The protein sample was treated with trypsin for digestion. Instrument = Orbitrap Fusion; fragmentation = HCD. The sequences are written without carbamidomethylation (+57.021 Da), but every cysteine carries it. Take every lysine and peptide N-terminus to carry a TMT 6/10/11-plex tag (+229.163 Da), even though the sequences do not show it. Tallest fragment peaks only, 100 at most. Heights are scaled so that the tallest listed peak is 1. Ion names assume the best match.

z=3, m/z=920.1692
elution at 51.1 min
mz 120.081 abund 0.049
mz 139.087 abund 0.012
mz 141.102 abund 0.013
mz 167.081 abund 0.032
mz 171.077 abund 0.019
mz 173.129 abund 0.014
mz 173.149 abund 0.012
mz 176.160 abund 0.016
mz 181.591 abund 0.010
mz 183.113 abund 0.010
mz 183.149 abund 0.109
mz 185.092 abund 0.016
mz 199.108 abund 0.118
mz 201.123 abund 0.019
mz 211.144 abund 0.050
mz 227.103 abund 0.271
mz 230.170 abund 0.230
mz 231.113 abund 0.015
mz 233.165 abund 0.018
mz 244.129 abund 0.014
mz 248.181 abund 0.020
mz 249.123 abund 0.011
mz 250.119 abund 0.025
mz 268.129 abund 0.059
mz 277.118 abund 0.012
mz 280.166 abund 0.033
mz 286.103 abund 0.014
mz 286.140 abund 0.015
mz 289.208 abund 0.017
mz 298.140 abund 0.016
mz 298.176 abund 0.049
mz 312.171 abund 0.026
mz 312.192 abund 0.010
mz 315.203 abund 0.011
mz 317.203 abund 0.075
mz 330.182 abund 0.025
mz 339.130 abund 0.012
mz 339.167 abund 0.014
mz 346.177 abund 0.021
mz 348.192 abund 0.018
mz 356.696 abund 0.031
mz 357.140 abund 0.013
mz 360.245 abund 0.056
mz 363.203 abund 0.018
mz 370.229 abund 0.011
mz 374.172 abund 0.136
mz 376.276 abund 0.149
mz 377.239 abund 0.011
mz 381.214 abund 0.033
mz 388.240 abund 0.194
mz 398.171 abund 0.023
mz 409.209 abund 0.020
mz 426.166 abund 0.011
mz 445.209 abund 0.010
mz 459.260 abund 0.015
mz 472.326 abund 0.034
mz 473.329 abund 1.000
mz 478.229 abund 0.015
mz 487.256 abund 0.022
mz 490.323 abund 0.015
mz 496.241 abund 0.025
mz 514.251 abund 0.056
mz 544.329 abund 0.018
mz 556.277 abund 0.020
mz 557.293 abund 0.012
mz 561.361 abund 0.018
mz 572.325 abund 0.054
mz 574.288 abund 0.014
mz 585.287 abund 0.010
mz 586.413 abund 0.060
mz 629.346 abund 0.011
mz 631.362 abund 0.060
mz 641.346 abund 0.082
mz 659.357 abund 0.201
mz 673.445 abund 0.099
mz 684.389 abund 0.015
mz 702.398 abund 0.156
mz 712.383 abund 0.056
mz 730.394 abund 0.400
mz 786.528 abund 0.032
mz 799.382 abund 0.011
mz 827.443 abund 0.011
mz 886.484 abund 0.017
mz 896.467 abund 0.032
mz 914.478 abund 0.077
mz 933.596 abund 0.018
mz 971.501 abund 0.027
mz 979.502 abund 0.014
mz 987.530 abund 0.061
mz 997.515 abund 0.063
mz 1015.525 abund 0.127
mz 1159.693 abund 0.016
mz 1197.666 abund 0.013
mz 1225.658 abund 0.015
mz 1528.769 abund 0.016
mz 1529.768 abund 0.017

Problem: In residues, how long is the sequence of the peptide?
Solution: Peptide length = 23 residues.

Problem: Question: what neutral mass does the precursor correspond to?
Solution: The expression (m/z − 1.00728) × 3 evaluates to 2757.486 Da.

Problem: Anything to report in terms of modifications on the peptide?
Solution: None to report.

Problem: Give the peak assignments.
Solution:
- y1, 376.276
- y2, 473.329
- y3, 586.413
- y4, 673.445
- y5, 786.528
- y6, 933.596
- y8, 1159.693
- b1, 317.203
- b2, 388.240
- b4, 572.325
- b5, 659.357
- b6, 730.394
- b7, 827.443
- b8, 914.478
- b9, 1015.525
- b11, 1225.658
- b14, 1528.769
- b2-18, 370.229
- b5-18, 641.346
- b6-18, 712.383
- b8-18, 896.467
- b9-18, 997.515
- a1, 289.208
- a2, 360.245
- a4, 544.329
- a5, 631.362
- a6, 702.398
- a8, 886.484
- a9, 987.530
- a11, 1197.666
- internal PS-18, 167.081
- internal LS-28, 173.129
- internal LS-18, 183.113
- internal PL-28, 183.149
- internal PS, 185.092
- internal TP, 199.108
- internal LS, 201.123
- internal PL, 211.144
- internal PE, 227.103
- internal EF-28, 249.123
- internal PST-18, 268.129
- internal EF, 277.118
- internal PLS-18, 280.166
- internal PST, 286.140
- internal APE, 298.140
- internal PLS, 298.176
- internal TPL, 312.192
- internal FLS-18, 330.182
- internal FLS, 348.192
- internal PEF, 374.172
- internal APEF, 445.209
- internal PEFL, 487.256
- internal PLSTD, 514.251
- internal PEFLS, 574.288
- internal PLSTDA, 585.287
- immonium F, 120.081
- intact tag, 230.170
- b14 iso1, 1529.768

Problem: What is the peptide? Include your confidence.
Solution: SAPSSAPSTPLSTDAPEFLSIPK
Estimated probability: 0.99

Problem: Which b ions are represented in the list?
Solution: b1, b2, b4, b5, b6, b7, b8, b9, b11 and b14.

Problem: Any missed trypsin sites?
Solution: No site was missed.